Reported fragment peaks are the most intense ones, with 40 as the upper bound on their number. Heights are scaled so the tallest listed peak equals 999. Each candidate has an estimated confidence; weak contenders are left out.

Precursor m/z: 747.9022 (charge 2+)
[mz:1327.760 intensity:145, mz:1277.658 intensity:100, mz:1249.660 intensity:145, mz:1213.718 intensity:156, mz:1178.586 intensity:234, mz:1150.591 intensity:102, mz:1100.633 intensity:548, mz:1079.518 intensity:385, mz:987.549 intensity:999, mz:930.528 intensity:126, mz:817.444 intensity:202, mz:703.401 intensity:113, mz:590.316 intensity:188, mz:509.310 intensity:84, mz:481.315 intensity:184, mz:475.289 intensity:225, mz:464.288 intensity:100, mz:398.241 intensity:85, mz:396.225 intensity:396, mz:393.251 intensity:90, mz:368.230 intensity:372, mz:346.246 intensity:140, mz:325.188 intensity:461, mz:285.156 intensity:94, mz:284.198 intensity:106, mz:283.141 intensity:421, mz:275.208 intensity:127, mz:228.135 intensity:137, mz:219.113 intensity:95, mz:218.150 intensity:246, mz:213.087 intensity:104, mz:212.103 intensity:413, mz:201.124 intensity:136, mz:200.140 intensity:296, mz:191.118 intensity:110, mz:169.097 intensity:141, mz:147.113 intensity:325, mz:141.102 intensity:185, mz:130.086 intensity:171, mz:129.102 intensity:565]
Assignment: AFAFLRDEEVVAK (90%)
Elemental formula: C69H107N17O20; Calculated mass: 1493.7878 Da; Mass error: +1.3 ppm; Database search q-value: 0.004; Protein: Large ribosomal subunit protein bL17 (rplQ, Q8RE45); Location: 66-78; Protein's organism: Fusobacterium nucleatum; Precursor neutral mass: 1493.790 Da; Peptide ends: one end was not made by the enzyme; Order taken from the database: A1-F2, A3-E9
Fragment assignments:
mz,ion
147.113,y1
218.150,y2
219.113,b2
1079.518,b9
1178.586,b10
1277.658,b11
129.102,y1-H2O
130.086,y1-NH3
200.140,y2-H2O
201.124,y2-NH3
191.118,a2
1150.591,a10
1249.660,a11

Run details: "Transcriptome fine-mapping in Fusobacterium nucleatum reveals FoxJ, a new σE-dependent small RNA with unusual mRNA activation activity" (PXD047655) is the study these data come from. This sample is of Fusobacterium nucleatum subsp. nucleatum ATCC 23726 origin. Recorded for this sample: strain: ATCC 23726; material: cells; genome: NZ_CP028109.1. The proteins had been digested by trypsin. Instrument: Orbitrap Fusion; fragmentation: HCD.